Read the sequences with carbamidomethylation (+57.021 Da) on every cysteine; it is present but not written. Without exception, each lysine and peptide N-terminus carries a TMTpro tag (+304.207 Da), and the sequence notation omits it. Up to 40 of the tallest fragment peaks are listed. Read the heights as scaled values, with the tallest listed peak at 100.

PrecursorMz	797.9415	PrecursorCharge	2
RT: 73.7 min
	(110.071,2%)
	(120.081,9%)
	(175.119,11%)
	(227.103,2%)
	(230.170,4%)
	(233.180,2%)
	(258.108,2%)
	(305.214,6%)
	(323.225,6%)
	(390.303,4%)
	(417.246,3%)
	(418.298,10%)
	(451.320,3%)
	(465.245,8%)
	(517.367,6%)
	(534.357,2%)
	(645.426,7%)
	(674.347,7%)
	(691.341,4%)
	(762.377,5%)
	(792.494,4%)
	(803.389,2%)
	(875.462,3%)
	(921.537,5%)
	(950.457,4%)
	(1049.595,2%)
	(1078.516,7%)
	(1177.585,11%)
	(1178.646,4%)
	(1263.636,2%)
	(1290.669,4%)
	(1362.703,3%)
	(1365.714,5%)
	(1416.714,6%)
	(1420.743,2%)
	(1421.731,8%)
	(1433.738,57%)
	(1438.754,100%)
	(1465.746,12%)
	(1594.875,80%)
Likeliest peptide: LVQFEQEIER (0.99)
Molecular formula: C65[13C]7H116N16[15N]2O22
Error: -0.2 ppm
Share of listed intensity explained: 42%
Bonds covered: 8 of 9
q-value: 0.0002
Order not fixed by the main ion series: I8-E9
Annotation:
mz,ion
120.08,Imm-F
175.12,y_1
305.21,cleaved tag
390.30,a_1
417.25,y_3
418.30,b_1
517.37,b_2
645.43,b_3
674.35,y_5
792.49,b_4
803.39,y_6
921.54,b_5
950.46,y_7
1049.60,b_6
1078.52,y_8
1177.59,y_9
1178.65,b_7
1594.88,precursor

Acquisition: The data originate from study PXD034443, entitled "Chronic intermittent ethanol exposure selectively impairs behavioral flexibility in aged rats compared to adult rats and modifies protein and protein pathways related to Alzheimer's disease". Sample organism: Rattus norvegicus. Enzyme used for proteolysis: trypsin. The spectra were recorded on Q Exactive HF.